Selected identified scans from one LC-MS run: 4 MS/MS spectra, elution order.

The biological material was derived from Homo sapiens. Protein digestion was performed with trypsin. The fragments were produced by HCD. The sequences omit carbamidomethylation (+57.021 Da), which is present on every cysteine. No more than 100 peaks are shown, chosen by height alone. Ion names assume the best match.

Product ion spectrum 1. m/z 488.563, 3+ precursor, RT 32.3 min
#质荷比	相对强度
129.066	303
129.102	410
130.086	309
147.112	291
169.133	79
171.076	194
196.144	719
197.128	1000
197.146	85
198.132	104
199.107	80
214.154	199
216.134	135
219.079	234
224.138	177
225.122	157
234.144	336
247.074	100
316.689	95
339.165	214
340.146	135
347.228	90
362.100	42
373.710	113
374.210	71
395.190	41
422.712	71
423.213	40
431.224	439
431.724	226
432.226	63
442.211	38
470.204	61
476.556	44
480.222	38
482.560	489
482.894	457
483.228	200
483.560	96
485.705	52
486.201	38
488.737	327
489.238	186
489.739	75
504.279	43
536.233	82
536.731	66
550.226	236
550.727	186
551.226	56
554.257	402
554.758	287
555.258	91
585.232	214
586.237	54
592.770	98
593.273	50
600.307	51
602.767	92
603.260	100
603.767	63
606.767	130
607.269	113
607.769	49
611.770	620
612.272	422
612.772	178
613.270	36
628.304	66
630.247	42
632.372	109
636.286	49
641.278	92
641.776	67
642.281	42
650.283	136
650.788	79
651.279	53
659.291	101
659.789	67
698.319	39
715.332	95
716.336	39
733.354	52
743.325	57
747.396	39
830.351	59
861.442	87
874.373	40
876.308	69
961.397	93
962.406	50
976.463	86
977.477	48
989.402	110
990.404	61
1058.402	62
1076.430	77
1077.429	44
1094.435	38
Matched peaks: 147.112 is y1 +K, 234.144 is y2 +S, 347.228 is y3 +L, 632.372 is y5 +RQ(deam), 316.689 is y5(2+), 747.396 is y6 +D, 861.442 is y7 +N, 431.224 is y7(2+), 976.463 is y8 +D, 554.257 is y9(2+) +M, 611.770 is y10(2+) +D, 659.291 is b11(2+), 129.102 is y1-18, 130.086 is y1-17, 216.134 is y2-18, 422.712 is y7-17(2+), 480.222 is y8-17(2+), 602.767 is y10-18(2+), 603.260 is y10-17(2+), 224.138 is b2-18, 225.122 is b2-17, 339.165 is b3-18, 340.146 is b3-17, 470.204 is b4-18, 585.232 is b5-18, 485.705 is b8-18(2+), 550.226 is b9-18(2+), 606.767 is b10-18(2+), 650.283 is b11-18(2+), 214.154 is a2, 482.560 is p-18(3+), 219.079 is internal DM-28, 247.074 is internal DM, 362.100 is internal DMD, 423.213 is y7-17(2+) isotope, 431.724 is y7(2+) isotope, 432.226 is y7(2+) 2nd isotope, 482.894 is p-18(3+) isotope, 483.228 is p-18(3+) 2nd isotope, 483.560 is p-18(3+) 3rd isotope, 550.727 is b9-18(2+) isotope, 551.226 is b9-18(2+) 2nd isotope, 554.758 is y9(2+) isotope, 555.258 is y9(2+) 2nd isotope, 586.237 is b5-18 isotope, 603.767 is y10-17(2+) isotope, 607.269 is b10-18(2+) isotope, 607.769 is b10-18(2+) 2nd isotope, 612.272 is y10(2+) isotope, 612.772 is y10(2+) 2nd isotope, 613.270 is y10(2+) 3rd isotope, 650.788 is b11-18(2+) isotope, 659.789 is b11(2+) isotope
Rank 1: QIDMDNDRQ(deam)LSK
Confidence: 95%
Could also be: QIDMDN(deam)DRQLSK, 5%
The site of the modification is ambiguous.
Organism: Homo sapiens; Stretches of unproven order: Q1-I2, R8-Q9

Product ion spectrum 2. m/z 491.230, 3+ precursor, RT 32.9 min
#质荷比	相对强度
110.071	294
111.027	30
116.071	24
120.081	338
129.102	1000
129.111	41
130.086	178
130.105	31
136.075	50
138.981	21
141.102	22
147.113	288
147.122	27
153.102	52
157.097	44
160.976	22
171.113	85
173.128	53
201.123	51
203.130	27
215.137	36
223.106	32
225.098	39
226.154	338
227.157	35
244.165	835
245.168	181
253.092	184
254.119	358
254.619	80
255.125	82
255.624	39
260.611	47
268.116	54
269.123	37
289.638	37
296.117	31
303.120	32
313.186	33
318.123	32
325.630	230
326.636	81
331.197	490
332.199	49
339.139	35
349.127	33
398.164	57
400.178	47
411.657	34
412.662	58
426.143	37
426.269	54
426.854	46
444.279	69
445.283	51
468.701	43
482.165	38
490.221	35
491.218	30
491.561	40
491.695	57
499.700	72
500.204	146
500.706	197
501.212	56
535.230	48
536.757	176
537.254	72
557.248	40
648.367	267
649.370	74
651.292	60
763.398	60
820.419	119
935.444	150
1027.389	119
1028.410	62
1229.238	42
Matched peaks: 147.113 is y1 +K, 244.165 is y2 +P, 331.197 is y3 +S, 444.279 is y4 +I, 648.367 is y6 +GF, 763.398 is y7 +D, 820.419 is y8 +G, 935.444 is y9 +D, 536.757 is y10(2+) +H, 651.292 is y12(2+) +ND, 171.113 is b1 +(ac)-K, 400.178 is b3 +ND, 269.123 is b4(2+) +H, 412.662 is b7(2+) +DGD, 1028.410 is b9 +GF, 129.102 is y1-18, 130.086 is y1-17, 226.154 is y2-18, 313.186 is y3-18, 157.097 is y3-18(2+), 426.269 is y4-18, 260.611 is b4-17(2+), 318.123 is b5-17(2+), 173.128 is internal IS-28, 201.123 is internal IS, 225.098 is internal DH-28, 253.092 is internal DH, 482.165 is internal NDHD, 110.071 is imm. H, 120.081 is imm. F, 130.105 is y1-18 isotope, 227.157 is y2-18 isotope, 245.168 is y2 isotope, 332.199 is y3 isotope, 537.254 is y10(2+) isotope, 649.370 is y6 isotope
Rank 1: (ac)-KNDHDGDGFISPK
Confidence: 99%
Organism: Homo sapiens; Stretches of unproven order: N2-D3, G8-F9

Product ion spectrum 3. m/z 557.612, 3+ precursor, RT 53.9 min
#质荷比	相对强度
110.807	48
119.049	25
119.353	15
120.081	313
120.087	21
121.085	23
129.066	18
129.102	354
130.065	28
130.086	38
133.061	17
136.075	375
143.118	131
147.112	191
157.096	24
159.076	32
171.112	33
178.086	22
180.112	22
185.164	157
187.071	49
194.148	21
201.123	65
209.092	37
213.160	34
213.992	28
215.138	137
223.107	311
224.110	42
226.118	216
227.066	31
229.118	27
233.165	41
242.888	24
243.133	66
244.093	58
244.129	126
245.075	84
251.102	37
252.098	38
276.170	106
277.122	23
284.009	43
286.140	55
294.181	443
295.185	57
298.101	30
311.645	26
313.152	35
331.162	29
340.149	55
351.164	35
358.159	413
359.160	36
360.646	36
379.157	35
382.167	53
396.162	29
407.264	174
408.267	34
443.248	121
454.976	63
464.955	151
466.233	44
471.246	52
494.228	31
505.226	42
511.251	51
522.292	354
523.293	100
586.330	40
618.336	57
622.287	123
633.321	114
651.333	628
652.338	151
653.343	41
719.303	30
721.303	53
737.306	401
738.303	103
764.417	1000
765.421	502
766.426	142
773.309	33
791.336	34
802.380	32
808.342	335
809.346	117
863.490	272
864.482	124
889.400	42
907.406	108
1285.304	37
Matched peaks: 147.112 is y1 +K, 294.181 is y2 +F, 407.264 is y3 +I, 522.292 is y4 +D, 651.333 is y5 +E, 764.417 is y6 +L, 863.490 is y7 +V, 244.129 is b2 +DK, 331.162 is b3 +S, 494.228 is b4 +Y, 622.287 is b5 +Q, 311.645 is b5(2+), 737.306 is b6 +D, 808.342 is b7 +A, 907.406 is b8 +V, 129.102 is y1-18, 130.086 is y1-17, 276.170 is y2-18, 633.321 is y5-18, 226.118 is b2-18, 313.152 is b3-18, 719.303 is b6-18, 360.646 is b6-17(2+), 396.162 is b7-17(2+), 889.400 is b8-18, 143.118 is internal AV-28, 159.076 is internal DA-28, 171.112 is internal AV, 185.164 is internal VL-28, 187.071 is internal DA, 201.123 is internal DI-28, 213.160 is internal VL, 215.138 is internal LE-28, 223.107 is internal SY-28, 227.066 is internal ED-18, 229.118 is internal DI, 243.133 is internal LE, 244.093 is internal QD, 245.075 is internal ED, 251.102 is internal SY, 286.140 is internal DAV, 340.149 is internal LED-18, 358.159 is internal LED, 471.246 is internal LEDI, 505.226 is internal EDIF, 120.081 is imm. F, 136.075 is imm. Y, 121.085 is imm. F isotope, 224.110 is internal SY-28 isotope, 295.185 is y2 isotope, 359.160 is internal LED isotope, 408.267 is y3 isotope, 523.293 is y4 isotope, 652.338 is y5 isotope, 653.343 is y5 2nd isotope, 738.303 is b6 isotope, 765.421 is y6 isotope, 766.426 is y6 2nd isotope, 809.346 is b7 isotope
Rank 1: DKSYQDAVLEDIFK
Confidence: 99%
Organism: Homo sapiens; Stretches of unproven order: D1-K2

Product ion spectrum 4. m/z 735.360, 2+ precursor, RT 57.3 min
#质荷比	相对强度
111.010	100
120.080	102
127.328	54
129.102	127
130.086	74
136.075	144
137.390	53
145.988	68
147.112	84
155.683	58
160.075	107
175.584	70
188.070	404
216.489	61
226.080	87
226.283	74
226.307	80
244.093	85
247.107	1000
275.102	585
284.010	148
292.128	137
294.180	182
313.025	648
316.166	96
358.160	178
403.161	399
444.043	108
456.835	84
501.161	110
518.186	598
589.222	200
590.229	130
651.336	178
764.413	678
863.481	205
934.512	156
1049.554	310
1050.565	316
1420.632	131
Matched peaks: 147.112 is y1 +K, 294.180 is y2 +F, 651.336 is y5 +EDI, 764.413 is y6 +L, 863.481 is y7 +V, 934.512 is y8 +A, 1049.554 is y9 +D, 129.102 is y1-18, 130.086 is y1-17, 275.102 is b2-18, 403.161 is b3-18, 518.186 is b4-18, 589.222 is b5-18, 244.093 is internal QD, 292.128 is internal YQ, 358.160 is internal LED, 120.080 is imm. F, 136.075 is imm. Y, 590.229 is b5-18 isotope, 1050.565 is y9 isotope
Rank 1: (ac)-SYQDAVLEDIFK
Confidence: 99%
Organism: Homo sapiens; Stretches of unproven order: S1-Q3, E8-I10